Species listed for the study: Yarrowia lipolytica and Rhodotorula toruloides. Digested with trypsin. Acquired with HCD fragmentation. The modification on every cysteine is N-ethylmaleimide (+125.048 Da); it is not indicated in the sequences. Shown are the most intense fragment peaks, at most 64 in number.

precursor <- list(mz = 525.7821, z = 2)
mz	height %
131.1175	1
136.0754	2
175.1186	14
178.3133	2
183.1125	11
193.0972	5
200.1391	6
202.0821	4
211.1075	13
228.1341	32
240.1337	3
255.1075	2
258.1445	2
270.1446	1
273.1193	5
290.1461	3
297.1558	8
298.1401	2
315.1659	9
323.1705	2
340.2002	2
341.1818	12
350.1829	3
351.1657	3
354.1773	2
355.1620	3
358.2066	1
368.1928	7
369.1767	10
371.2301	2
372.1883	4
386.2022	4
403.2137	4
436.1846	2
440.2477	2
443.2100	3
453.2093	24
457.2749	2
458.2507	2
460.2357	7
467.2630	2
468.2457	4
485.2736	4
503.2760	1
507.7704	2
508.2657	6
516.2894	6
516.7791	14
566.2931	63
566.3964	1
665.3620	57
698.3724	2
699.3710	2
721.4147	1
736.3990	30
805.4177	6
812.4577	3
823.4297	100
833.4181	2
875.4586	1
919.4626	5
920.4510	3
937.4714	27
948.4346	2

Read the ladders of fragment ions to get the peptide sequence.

Since the precursor at m/z 525.7821 has charge 2+, its neutral mass is 1049.550 Da.

y ladder from the C-terminus, baseline water + proton = 19.018:
y1 175.1186: +156.1008 = R
y2 290.1461: +115.0275 = D
y3 453.2093: +163.0632 = Y
y4 566.2931: +113.0838 = L/I
y5 665.3620: +99.0689 = V
y6 736.3990: +71.0370 = A
y7 823.4297: +87.0307 = S
y8 937.4714: +114.0417 = N
Last y ion to whole peptide (MH+): 113.09 = L/I

b ions read from the N-terminal end; the starting point is a proton (1.007):
b2 228.1341: +227.1268 = possibly A + R, or L/I + N, or Q + V
b3 315.1659: +87.0318 = S
b4 386.2022: +71.0363 = A
b5 485.2736: +99.0714 = V

The assignment is LNSAVIYDR, and calculation gives its mass as 1049.551 Da. Note that the steps do not separate L from I.

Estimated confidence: very strong, 99%
Matched peaks:
136.0754 → Y immonium
175.1186 → y1
200.1391 → a2
202.0821 → int. NS
211.1075 → b2-NH3
228.1341 → b2
240.1337 → int. SAV-H2O
258.1445 → int. SAV
273.1193 → y2-NH3
290.1461 → y2
297.1558 → b3-H2O
298.1401 → b3-NH3
315.1659 → b3
358.2066 → a4
368.1928 → b4-H2O
369.1767 → b4-NH3
371.2301 → int. SAVI
372.1883 → int. NSAV
386.2022 → b4
403.2137 → y7-H2O 2+
436.1846 → y3-NH3
453.2093 → y3
457.2749 → a5
460.2357 → y8-H2O 2+
467.2630 → b5-H2O
468.2457 → b5-NH3
485.2736 → b5
516.7791 → precursor-H2O 2+
566.2931 → y4
665.3620 → y5
736.3990 → y6
805.4177 → y7-H2O
823.4297 → y7
919.4626 → y8-H2O
920.4510 → y8-NH3
937.4714 → y8